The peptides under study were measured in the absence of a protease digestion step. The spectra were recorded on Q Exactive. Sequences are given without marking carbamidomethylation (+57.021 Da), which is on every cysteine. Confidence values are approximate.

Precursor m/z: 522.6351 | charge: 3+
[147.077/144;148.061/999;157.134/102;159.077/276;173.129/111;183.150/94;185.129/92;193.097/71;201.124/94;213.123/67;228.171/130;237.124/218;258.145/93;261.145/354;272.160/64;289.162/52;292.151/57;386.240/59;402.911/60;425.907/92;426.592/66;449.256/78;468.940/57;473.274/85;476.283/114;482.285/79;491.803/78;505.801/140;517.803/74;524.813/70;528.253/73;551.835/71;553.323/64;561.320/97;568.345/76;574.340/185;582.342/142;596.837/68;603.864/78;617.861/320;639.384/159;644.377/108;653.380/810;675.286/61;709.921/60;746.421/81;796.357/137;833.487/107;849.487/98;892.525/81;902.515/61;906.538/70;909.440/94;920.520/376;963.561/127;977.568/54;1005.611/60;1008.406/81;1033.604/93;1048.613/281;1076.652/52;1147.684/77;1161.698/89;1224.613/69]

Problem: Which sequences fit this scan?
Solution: SAVKSKYKASIAALE [almost certain, 99%]

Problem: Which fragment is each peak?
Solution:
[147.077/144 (unknown);148.061/999 (y1);157.134/102 (IA-CO internal);159.077/276 (b2);173.129/111 (SI-CO internal);183.150/94 (unknown);185.129/92 (IA internal);193.097/71 (unknown);201.124/94 (SI internal);213.123/67 (unknown);228.171/130 (VK internal);237.124/218 (unknown);258.145/93 (b3);261.145/354 (y2);272.160/64 (ASI internal);289.162/52 (unknown);292.151/57 (unknown);386.240/59 (b4);402.911/60 (unknown);425.907/92 (unknown);426.592/66 (unknown);449.256/78 (unknown);468.940/57 (unknown);473.274/85 (b5);476.283/114 (unknown);482.285/79 (b9(2+));491.803/78 (unknown);505.801/140 (unknown);517.803/74 (unknown);524.813/70 (unknown);528.253/73 (unknown);551.835/71 (unknown);553.323/64 (unknown);561.320/97 (unknown);568.345/76 (unknown);574.340/185 (unknown);582.342/142 (b11(2+));596.837/68 (unknown);603.864/78 (unknown);617.861/320 (b12(2+));639.384/159 (unknown);644.377/108 (b13-H2O(2+));653.380/810 (b13(2+));675.286/61 (unknown);709.921/60 (b14(2+));746.421/81 (b7-H2O);796.357/137 (unknown);833.487/107 (unknown);849.487/98 (unknown);892.525/81 (b8);902.515/61 (unknown);906.538/70 (unknown);909.440/94 (unknown);920.520/376 (unknown);963.561/127 (b9);977.568/54 (unknown);1005.611/60 (unknown);1008.406/81 (unknown);1033.604/93 (unknown);1048.613/281 (unknown);1076.652/52 (unknown);1147.684/77 (unknown);1161.698/89 (unknown);1224.613/69 (unknown)]